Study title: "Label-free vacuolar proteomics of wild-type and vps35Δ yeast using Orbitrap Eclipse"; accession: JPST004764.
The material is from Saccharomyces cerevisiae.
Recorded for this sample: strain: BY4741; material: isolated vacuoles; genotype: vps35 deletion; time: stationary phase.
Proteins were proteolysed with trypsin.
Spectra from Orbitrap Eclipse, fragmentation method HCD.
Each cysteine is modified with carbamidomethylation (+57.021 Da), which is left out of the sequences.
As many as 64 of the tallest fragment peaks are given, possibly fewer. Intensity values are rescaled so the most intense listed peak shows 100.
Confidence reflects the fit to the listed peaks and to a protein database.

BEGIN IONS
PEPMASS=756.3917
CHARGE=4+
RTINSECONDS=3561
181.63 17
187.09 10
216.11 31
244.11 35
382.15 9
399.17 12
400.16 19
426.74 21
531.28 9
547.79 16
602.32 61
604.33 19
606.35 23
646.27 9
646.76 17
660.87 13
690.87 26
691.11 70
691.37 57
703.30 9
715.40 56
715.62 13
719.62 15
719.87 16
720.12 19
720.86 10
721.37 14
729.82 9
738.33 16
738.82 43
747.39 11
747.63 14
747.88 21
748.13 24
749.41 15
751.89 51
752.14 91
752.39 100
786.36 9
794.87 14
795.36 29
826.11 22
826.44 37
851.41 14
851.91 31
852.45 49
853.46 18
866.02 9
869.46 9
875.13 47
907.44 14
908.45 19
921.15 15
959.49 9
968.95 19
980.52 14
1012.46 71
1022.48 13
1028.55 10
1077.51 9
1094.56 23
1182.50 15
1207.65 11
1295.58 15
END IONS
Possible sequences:
- FN(+0.98)HFTEERDDIAILLINQHIAENIR	medium
- FNHFTEERDDIAILLINQHIAENIR with an M+1 precursor	very low
From protein: V-type proton ATPase subunit F (VMA7, P39111)
Position in protein: 54-78
What each peak is (first sequence): 531.28 = y4, 602.32 = y5, 715.40 = y6, 426.74 = y7²⁺, 980.52 = y8, 1094.56 = y9, 547.79 = y9²⁺, 1207.65 = y10, 604.33 = y10²⁺, 660.87 = y11²⁺, 866.02 = y15²⁺, 749.41 = y19³⁺, 826.11 = y21³⁺, 875.13 = y22³⁺, 690.87 = y23⁴⁺, 719.62 = y24⁴⁺, 400.16 = b3, 646.76 = b10²⁺, 703.30 = b11²⁺, 738.82 = b12²⁺, 795.36 = b13²⁺, 851.91 = b14²⁺, 908.45 = b15²⁺, 382.15 = b3-H2O, 729.82 = b12-H2O²⁺, 786.36 = b13-H2O²⁺, 1077.51 = b18-NH3²⁺, 751.89 = p-H2O⁴⁺, 752.14 = p-NH3⁴⁺, 691.11 = y23⁴⁺ M+1, 691.37 = y23⁴⁺ M+2, 719.87 = y24⁴⁺ M+1, 720.12 = y24⁴⁺ M+2, 752.39 = p-NH3⁴⁺ M+1, 826.44 = y21³⁺ M+1